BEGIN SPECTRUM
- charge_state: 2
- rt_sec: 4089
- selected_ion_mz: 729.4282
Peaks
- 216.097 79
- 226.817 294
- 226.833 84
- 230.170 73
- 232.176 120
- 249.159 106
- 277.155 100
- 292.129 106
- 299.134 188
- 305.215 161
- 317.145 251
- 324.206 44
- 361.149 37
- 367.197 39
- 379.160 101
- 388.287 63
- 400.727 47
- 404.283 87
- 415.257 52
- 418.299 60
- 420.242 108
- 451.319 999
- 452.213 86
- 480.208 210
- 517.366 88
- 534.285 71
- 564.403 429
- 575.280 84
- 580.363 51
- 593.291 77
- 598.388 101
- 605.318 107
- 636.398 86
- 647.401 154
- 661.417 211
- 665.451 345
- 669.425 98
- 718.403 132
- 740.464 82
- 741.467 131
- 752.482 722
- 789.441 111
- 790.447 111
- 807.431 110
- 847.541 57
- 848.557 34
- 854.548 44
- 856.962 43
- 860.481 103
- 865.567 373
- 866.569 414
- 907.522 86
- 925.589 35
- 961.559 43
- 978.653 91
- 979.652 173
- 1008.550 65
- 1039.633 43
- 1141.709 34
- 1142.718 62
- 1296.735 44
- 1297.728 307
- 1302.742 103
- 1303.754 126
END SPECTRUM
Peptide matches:
  TSQYLLSTLK(tmtpro): 99%
Calculated mass: 1456.8462 Da
Error: -3.0 ppm
Cleavages seen: 7 of 9
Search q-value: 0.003
Precursor neutral mass: 1456.842 Da
Residues whose order the peaks leave open: T1-Q3
Annotated peaks: 216.097 = int(SQ), 249.159 = int(YL-CO), 277.155 = int(YL), 292.129 = int(QY), 299.134 = b3-H2O, 305.215 = cleaved tag, 317.145 = b3, 361.149 = int(SQY-H2O), 379.160 = int(SQY), 415.257 = int(LLST), 451.319 = y1, 452.213 = a4, 480.208 = b4, 564.403 = y2, 575.280 = b5-H2O, 593.291 = b5, 665.451 = y3, 752.482 = y4, 865.567 = y5, 866.569 = y5 iso1, 978.653 = y6, 1141.709 = y7

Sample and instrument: Proteolytic enzyme: trypsin. These spectra were measured on Orbitrap Fusion Lumos.